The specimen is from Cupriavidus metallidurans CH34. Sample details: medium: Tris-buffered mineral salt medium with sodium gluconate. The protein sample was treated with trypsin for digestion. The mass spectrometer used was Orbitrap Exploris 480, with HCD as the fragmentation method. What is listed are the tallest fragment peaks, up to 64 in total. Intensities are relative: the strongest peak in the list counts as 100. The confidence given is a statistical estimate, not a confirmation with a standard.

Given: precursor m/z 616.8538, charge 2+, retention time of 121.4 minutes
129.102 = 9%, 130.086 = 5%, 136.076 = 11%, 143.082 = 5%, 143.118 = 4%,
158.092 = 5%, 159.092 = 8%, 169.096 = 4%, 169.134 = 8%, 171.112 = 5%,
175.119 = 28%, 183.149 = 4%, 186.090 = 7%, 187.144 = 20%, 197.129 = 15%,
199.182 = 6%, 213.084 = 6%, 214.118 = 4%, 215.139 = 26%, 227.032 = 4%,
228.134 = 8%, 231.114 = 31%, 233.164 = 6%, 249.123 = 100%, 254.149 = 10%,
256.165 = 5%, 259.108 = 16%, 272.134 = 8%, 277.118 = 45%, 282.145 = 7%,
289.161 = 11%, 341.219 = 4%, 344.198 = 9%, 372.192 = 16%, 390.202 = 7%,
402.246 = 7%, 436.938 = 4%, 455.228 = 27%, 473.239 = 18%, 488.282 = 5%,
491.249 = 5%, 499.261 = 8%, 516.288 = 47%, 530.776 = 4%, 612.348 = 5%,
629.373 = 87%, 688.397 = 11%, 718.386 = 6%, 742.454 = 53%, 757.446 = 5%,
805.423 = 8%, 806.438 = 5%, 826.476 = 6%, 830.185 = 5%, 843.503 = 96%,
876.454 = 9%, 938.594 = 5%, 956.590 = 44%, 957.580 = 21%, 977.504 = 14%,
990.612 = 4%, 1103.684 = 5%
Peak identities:
| m/z | ion |
|---|---|
| 249.123 | a2 |
| 843.503 | y7 |
| 629.373 | y5 |
| 742.454 | y6 |
| 516.288 | y4 |
| 277.118 | b2 |
| 956.590 | y8 |
| 175.119 | y1 |
| 215.139 | LT internal |
| 187.144 | LT-CO internal |
| 473.239 | b4-H2O |
| 259.108 | b2-H2O |
| 372.192 | b3-H2O |
| 197.129 | LT-H2O internal |
| 289.161 | y2 |
| 499.261 | y4-NH3 |
| 228.134 | LN internal |
| 272.134 | y2-NH3 |
| 402.246 | y3 |
| 390.202 | b3 |
| 826.476 | y7-NH3 |
| 612.348 | y5-NH3 |
| 158.092 | y1-NH3 |
| 491.249 | b4 |
| 341.219 | LLN internal |
Peptide matches: {"EFLTLLNLNR": "firm"}
Elemental formula: C56H93N15O16
Monoisotopic mass: 1231.6925 Da
Mass error: +0.5 ppm
Share of listed intensity explained: 70%
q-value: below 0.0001
Protein's organism: Cupriavidus metallidurans
Neutral mass: 1231.693 Da